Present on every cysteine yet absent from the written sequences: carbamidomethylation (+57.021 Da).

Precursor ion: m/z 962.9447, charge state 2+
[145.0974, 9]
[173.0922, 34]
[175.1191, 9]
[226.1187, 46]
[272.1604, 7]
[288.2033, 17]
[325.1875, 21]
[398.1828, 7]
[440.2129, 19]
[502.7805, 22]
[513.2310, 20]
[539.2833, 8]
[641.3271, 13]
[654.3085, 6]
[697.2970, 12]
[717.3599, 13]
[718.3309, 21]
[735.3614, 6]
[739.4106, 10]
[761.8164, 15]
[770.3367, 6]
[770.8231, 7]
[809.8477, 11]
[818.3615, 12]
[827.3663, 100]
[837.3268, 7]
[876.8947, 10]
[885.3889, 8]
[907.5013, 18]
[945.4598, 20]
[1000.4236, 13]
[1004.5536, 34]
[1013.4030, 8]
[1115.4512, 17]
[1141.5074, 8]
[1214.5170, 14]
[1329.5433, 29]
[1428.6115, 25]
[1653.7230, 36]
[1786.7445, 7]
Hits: {"TAVPQVDVDDEDKHDEL": "confident, 99%"}
PTMs: none
Calculated monoisotopic mass: 1923.8698 Da
Intensity explained: 63%
Cleavages seen: 10 of 16
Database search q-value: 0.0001
Source protein: Calcium-binding protein TgpCaBP (TGRH88_074190, A0A7J6K452)
Protein's organism: Toxoplasma gondii
Neutral mass: 1923.875 Da
Residues whose order the peaks leave open: T1-A2, P4-Q5, E11-D12, H14-L17
Fragment matches:
- 145.0974: a2
- 173.0922: b2
- 226.1187: int. PQ
- 272.1604: b3
- 325.1875: int. VPQ
- 440.2129: int. PQVD
- 513.2310: y4
- 539.2833: int. PQVDV
- 641.3271: y5
- 654.3085: int. PQVDVD
- 818.3615: y14-18(2+)
- 827.3663: y14(2+)
- 876.8947: y15(2+)
- 885.3889: y7
- 1000.4236: y8
- 1115.4512: y9
- 1214.5170: y10
- 1329.5433: y11
- 1428.6115: y12
- 1653.7230: y14

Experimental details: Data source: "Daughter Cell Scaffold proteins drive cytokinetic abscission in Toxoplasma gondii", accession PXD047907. Source species: Toxoplasma gondii GT1. The sample: material: tachyzoites. Digestion enzyme: trypsin. Instrument = Q Exactive.